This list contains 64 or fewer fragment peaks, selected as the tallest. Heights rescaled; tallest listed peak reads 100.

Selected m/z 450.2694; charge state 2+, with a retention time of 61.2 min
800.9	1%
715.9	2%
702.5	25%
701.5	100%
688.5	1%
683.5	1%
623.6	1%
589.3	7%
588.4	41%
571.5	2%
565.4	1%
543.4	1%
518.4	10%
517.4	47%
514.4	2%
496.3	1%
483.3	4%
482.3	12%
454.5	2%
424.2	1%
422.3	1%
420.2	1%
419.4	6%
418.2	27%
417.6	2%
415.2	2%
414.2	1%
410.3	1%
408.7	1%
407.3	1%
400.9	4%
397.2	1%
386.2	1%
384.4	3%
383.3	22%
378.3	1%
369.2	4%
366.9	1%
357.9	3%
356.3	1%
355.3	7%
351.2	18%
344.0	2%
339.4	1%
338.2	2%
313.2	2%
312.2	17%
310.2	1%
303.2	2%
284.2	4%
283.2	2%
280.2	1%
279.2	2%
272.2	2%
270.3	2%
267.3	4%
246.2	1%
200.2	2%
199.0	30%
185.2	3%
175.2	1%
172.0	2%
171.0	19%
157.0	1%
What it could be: {"VVLAVN[Deamidated]GAR": "98%"}
Modified residues: deamidation on N6
Molecular formula: C39H70N12O12
Error: +0.7 ppm
Explained intensity: 80%
Cleavages seen: 5 of 8
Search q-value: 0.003
Neutral mass: 898.524 Da
Stretches of unproven order: N6-R9
Assignments: b2 (199.0), a3 (284.2), b3 (312.2), y7++ (351.2), a4 (355.3), b4 (383.3), b4 isotope (384.4), y8++ (400.9), y4 (418.2), y4 isotope (419.4), b5 (482.3), b5 isotope (483.3), y5 (517.4), y5 isotope (518.4), y6 (588.4), y6 isotope (589.3), y7 (701.5), y7 isotope (702.5)

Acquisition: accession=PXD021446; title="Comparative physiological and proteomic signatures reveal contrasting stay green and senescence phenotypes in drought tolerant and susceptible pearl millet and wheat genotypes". The study's record names Triticum aestivum and [Pennisetum] glaucum subsp. monodii. Digestion of the proteins employed trypsin. Mass spectrometer: LTQ Orbitrap Elite. Fragmentation method: CID. The fragment scans are low resolution (about ±0.5 m/z).